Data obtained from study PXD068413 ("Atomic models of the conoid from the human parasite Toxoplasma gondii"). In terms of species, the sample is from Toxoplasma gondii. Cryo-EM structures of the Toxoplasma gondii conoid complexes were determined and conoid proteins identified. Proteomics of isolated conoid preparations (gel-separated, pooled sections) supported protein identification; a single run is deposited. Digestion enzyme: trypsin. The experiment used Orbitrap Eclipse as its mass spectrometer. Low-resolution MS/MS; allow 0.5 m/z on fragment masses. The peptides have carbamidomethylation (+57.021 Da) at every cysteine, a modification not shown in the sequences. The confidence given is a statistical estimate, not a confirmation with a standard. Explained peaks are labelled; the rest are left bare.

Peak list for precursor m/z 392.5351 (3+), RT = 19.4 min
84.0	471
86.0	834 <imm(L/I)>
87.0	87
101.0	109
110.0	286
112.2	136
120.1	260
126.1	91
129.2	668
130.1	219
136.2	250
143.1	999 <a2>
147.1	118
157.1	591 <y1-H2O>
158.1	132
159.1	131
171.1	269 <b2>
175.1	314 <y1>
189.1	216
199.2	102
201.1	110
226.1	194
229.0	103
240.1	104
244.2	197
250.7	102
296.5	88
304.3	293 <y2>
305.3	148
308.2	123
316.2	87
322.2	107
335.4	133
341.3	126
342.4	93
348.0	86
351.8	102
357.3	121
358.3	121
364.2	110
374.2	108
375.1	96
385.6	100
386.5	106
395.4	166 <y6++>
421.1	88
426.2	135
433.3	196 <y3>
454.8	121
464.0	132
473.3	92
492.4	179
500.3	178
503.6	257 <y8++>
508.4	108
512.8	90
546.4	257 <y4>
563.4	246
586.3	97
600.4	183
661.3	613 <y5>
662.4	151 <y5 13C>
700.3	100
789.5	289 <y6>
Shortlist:
1. GISEKDLEER [0.99]
Modified residues: none; Calculated mass: 1174.5830 Da; Precursor error: +0.4 ppm; Backbone bonds with an ion: 7 of 9; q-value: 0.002; Species: Toxoplasma gondii; Precursor neutral mass: 1174.583 Da; Residues whose order the peaks leave open: G1-I2, S3-E4